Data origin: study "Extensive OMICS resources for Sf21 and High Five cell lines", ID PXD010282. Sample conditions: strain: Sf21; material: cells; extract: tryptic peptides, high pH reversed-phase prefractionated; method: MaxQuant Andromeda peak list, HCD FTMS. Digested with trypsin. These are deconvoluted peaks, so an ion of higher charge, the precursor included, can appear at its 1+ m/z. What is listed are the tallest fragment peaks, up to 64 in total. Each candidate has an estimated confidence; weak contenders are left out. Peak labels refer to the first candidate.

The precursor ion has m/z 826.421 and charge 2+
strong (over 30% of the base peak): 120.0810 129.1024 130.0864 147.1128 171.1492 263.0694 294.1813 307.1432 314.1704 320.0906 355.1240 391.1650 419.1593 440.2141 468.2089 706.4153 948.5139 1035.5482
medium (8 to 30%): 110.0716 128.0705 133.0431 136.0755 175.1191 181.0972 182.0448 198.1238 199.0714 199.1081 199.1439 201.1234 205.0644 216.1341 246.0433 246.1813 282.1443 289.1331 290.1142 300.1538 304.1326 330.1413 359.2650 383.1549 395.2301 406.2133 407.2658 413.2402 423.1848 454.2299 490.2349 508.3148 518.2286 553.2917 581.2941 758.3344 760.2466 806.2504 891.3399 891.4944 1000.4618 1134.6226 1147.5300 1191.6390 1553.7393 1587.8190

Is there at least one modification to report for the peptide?
Yes. To report: oxidation on M4.

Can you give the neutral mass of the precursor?
1650.827 Da, from (m/z − 1.00728) × 2.

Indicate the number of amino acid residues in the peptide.
Length: 16 residues.

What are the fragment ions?
Imm-F 120.0810, y1-H2O 129.1024, y1-NH3 130.0864, y1 147.1128, a2 171.1492, b2 199.1439, internal PTT-H2O 282.1443, y2 294.1813, internal PTT 300.1538, internal M(ox)GV 304.1326, b3 314.1704, internal DM(ox)G 320.0906, internal SGGQ 330.1413, internal M(ox)GVS 391.1650, y3 407.2658, internal PTTL 413.2402, internal VDM(ox)G 419.1593, b5-CH4SO 454.2299, a5 490.2349, y4 508.3148, b5 518.2286, y6 706.4153, y8 891.4944, y9 948.5139, y10 1035.5482, y11 1134.6226, y12 1191.6390

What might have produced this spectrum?
VVDM(ox)GVSGGQPTTLFK - 99%

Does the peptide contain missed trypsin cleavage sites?
Missed sites: 0.

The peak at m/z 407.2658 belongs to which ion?
Identity of m/z 407.2658: y3 - the last 3 residues (LFK), charge 1+.